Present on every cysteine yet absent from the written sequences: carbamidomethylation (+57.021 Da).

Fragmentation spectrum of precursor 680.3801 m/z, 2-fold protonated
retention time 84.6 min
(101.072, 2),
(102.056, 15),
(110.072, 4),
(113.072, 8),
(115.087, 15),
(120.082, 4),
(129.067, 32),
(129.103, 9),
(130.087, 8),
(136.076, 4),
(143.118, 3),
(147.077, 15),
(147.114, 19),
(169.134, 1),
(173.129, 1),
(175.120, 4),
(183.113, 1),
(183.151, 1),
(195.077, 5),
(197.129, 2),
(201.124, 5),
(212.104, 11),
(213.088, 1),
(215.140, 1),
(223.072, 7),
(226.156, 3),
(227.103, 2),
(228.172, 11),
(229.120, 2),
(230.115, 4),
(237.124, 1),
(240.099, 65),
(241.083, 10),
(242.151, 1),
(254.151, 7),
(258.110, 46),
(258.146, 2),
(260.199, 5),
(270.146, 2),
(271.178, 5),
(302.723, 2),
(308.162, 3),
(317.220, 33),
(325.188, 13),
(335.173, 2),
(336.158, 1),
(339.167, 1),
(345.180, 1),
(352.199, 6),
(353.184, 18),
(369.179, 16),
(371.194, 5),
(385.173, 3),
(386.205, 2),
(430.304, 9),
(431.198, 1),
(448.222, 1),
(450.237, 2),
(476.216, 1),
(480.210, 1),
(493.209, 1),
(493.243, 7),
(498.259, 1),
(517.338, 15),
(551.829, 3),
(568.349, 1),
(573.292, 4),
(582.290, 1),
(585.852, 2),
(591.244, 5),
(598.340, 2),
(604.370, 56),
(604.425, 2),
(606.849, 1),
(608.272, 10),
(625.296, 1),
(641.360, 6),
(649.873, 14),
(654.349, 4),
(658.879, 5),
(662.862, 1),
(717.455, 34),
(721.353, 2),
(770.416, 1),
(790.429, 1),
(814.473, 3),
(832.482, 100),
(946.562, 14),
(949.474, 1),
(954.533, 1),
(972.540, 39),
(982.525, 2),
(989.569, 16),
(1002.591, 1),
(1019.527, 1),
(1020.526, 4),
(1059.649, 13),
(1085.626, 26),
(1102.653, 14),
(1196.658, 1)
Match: EQLR(+0.98)DISSIGLK
Confidence: 0.99
Modifications: citrullination on R4 | Elemental formula: C58H102N16O21 | Precursor error: +3.7 ppm | Share of listed intensity explained: 65% | Source protein: Cullin-associated NEDD8-dissociated protein 1 (CAND1, Q86VP6) | Position in protein: 100-111 | Taxon: Homo sapiens | Precursor neutral mass: 1358.746 Da
Peak assignments:
ion	m/z
Q immonium	101.072
a1	102.056
y1-18	129.103
y1-17	130.087
y1	147.114
int. IS-28	173.129
int. IS-18	183.113
int. IS	201.124
int. DI	229.120
a2	230.115
b2-18	240.099
b2-17	241.083
int. QL	242.151
b2	258.110
int. SIG	258.146
y2	260.199
int. LR(+0.98)	271.178
y3	317.220
int. SSIG	345.180
b3-18	353.184
b3	371.194
int. LR(+0.98)D	386.205
y4	430.304
y5	517.338
y10(2+)	551.829
y6	604.370
y11-18(2+)	606.849
b5-18	625.296
y7	717.455
y8-18	814.473
y8	832.482
y9-17	972.540
y9	989.569
y10-17	1085.626
y10	1102.653

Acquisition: Species: Homo sapiens. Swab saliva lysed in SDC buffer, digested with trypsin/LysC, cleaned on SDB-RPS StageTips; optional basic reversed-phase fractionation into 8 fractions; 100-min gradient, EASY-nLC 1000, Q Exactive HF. Recorded for this sample: material: saliva; clinical group: healthy; fraction: 4. The enzyme used for digestion was trypsin. Fragmentation was done with HCD.